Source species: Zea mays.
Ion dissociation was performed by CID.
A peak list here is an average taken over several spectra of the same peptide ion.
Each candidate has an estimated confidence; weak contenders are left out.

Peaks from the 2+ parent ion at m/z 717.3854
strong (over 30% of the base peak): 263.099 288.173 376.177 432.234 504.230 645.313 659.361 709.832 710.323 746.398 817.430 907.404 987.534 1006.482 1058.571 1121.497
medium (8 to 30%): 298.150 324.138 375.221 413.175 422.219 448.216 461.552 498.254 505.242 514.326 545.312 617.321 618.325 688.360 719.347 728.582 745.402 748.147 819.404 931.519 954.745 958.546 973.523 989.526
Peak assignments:
375.221 y3
432.234 y4
545.312 y5
659.361 y6
746.398 y7
817.430 y8
987.534 y10
1058.571 y11
263.099 b2
376.177 b3
504.230 b5
617.321 b6
688.360 b7
505.242 b5 M+1
Best candidate: DFLAGLASNIGLDK [0.99]
Mods: none
Formula: C64H104N16O21
Monoisotopic mass: 1432.7562 Da
Backbone bonds with an ion: 10 of 13
Order not shown by the fragments: D1-F2, L12-K14